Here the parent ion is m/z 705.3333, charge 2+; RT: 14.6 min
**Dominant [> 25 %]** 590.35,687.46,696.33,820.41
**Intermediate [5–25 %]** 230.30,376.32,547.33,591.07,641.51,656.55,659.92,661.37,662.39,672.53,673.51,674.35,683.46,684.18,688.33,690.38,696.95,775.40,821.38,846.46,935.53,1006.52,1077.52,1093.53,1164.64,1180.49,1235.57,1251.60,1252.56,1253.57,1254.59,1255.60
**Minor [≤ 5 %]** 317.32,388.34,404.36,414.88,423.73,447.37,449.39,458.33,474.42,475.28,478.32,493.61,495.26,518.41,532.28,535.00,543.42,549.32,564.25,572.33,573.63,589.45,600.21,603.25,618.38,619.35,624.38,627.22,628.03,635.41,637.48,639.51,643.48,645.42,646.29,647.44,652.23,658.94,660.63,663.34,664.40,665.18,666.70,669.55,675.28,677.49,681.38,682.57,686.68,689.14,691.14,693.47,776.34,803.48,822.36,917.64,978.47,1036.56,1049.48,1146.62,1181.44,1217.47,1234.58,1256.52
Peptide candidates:
1. [TMT6plex]-SGTDGQAC[Carbamidomethyl]ASAR - 99%
Mods: a TMT 6/10/11-plex tag on the N-terminus and carbamidomethylation on C8 | Theoretical neutral mass: 1408.6568 Da | Error: -3.4 ppm | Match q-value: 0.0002 | Protein match: Protein kintoun (DNAAF2, Q9NVR5) | Position in protein: 373-384 | Taxon: Homo sapiens | Order not fixed by the main ion series: none
Assigned peaks: 317.32 (b1), 475.28 (b3), 564.25 (y5), 572.33 (b4-H2O), 590.35 (b4), 635.41 (y6), 647.44 (b5), 696.33 (p-H2O^2), 775.40 (b6), 776.34 (b6 13C), 803.48 (y8-NH3), 820.41 (y8), 821.38 (y8 13C), 846.46 (b7), 935.53 (y9), 1006.52 (b8), 1036.56 (y10), 1077.52 (b9), 1093.53 (y11), 1164.64 (b10), 1235.57 (b11)

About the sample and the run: The sample comes from Homo sapiens. The proteins had been digested by trypsin. MS/MS on Orbitrap Fusion Lumos, fragmentation by CID. Fragment tolerance: 0.5 m/z.